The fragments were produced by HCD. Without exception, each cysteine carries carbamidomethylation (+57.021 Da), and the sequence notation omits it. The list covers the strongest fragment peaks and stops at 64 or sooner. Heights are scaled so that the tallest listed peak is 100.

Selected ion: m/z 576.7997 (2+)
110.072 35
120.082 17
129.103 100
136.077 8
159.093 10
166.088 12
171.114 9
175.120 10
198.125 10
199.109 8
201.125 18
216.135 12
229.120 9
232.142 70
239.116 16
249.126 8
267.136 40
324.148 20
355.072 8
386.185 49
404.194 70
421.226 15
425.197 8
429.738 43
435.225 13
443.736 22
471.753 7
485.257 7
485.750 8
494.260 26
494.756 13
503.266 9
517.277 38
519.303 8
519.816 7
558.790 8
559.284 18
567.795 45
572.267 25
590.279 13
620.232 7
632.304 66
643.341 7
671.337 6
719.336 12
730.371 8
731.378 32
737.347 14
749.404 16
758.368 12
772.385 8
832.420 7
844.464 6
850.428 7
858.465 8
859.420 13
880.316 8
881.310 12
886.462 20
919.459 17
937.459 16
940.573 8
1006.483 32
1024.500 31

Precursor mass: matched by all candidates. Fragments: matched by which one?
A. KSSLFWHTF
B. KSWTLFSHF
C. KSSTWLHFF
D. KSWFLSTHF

KSSLFWHTF, choice A.

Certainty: high
Marked peaks: y1 +F at 166.088, y2 +T at 267.136, y3 +H at 404.194, y4 +W at 590.279, y5 +F at 737.347, y6 +L at 850.428, y7 +S at 937.459, y8 +S at 1024.500, b2 +KS at 216.135, b6 at 749.404, b7 +H at 886.462, b7²⁺ at 443.736, b8²⁺ +T at 494.260, y2-H2O at 249.126, y3-H2O at 386.185, y4-H2O at 572.267, y5-H2O at 719.336, y6-H2O at 832.420, y7-H2O at 919.459, y8-H2O at 1006.483, b2-H2O at 198.125, b2-NH3 at 199.109, b7-NH3²⁺ at 435.225, b8-H2O²⁺ at 485.257, b8-NH3²⁺ at 485.750, a7 at 858.465, parent-H2O²⁺ at 567.795, int(SL) at 201.125, int(HT) at 239.116, int(WH) at 324.148, int(WHT) at 425.197, immonium H at 110.072, immonium F at 120.082, immonium W at 159.093
Likely also present: LDMDEM(ox)ELVDLGDGR [z=3] - y1 at 175.120, b2 at 229.120, y2 at 232.142, y5 at 517.277, y6 at 632.304, y7 at 731.378, y8 at 844.464, b7 at 880.316